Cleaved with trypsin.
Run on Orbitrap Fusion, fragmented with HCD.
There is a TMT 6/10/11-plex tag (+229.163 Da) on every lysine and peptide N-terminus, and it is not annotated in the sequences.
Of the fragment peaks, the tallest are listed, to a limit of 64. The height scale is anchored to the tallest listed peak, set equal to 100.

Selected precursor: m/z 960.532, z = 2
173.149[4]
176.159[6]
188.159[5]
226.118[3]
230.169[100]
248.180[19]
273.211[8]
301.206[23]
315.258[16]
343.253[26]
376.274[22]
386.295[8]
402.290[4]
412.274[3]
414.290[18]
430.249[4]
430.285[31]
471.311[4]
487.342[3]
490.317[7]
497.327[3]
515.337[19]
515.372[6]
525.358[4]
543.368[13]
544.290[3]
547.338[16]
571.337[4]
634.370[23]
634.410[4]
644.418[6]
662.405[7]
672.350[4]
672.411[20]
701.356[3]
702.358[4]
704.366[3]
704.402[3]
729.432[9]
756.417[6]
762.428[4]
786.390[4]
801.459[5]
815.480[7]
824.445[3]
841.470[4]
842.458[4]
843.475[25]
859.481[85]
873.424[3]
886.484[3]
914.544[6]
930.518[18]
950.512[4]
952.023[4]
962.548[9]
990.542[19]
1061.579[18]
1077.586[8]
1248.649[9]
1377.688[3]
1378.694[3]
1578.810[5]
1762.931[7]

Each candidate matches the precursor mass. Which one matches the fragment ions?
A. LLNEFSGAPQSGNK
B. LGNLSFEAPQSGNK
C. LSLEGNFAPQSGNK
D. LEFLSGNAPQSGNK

Option C, LSLEGNFAPQSGNK.

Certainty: 0.99
Annotated peaks: y1 (376.274); y2 (490.317); y3 (547.338); y4 (634.370); y5 (762.428); y6 (859.481); y7 (930.518); y8 (1077.586); y10 (1248.649); y11 (1377.688); b1 (343.253); b2 (430.285); b3 (543.368); b4 (672.411); b5 (729.432); b6 (843.475); b7 (990.542); b8 (1061.579); y6-H2O (841.470); y6-NH3 (842.458); b2-H2O (412.274); b3-H2O (525.358); a1 (315.258); a2 (402.290); a3 (515.372); a4 (644.418); a6 (815.480); a7 (962.548); precursor-NH3 2+ (952.023); PQ internal (226.118); whole tag (230.169); y11 13C (1378.694)